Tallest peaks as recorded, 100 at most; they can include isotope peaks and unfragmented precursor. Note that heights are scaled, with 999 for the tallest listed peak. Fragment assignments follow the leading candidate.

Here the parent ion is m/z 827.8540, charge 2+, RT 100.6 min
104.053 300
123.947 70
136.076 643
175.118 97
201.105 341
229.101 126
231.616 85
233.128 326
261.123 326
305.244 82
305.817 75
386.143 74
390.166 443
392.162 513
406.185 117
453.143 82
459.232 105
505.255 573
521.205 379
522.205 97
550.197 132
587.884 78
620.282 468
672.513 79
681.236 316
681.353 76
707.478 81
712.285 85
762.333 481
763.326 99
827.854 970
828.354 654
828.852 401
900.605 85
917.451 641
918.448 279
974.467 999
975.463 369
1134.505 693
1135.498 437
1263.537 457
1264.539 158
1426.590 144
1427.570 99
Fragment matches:
- y1, 175.118
- y3, 406.185
- y4, 505.255
- y5, 620.282
- y8, 917.451
- y8^2, 459.232
- y9, 974.467
- y10, 1134.505
- y11, 1263.537
- y12, 1426.590
- y13^2, 762.333
- b2, 229.101
- b3, 392.162
- b4, 521.205
- b5, 681.236
- a2, 201.105
- parent^2, 827.854
- internal PY-CO, 233.128
- internal PY, 261.123
- internal PYE, 390.166
- internal YEC(+57.02), 453.143
- internal PYEC(+57.02), 550.197
- Imm-M, 104.053
- Imm-Y, 136.076
- b4 13C, 522.205
- parent^2 13C, 828.354
- parent^2 13C2, 828.852
- y8 13C, 918.448
- y9 13C, 975.463
- y11 13C, 1264.539
Top candidate: MPYEC(+57.02)GPSLDVC(+57.02)AR
Confidence: very high
Modified residues: carbamidomethylation on C5 and carbamidomethylation on C12
Elemental formula: C68H107N19O23S3
Calculated mass: 1653.6949 Da
Intensity explained: 89%
Residues whose order the peaks leave open: P7-L9, C12-A13

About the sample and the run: The sample comes from Macaca mulatta. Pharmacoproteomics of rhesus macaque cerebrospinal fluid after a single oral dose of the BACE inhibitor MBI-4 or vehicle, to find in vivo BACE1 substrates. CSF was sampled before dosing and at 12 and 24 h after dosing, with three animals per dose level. Conditions of this sample: material: cerebrospinal fluid. The digest was prepared with trypsin. MS/MS on Q Exactive, fragmentation by HCD.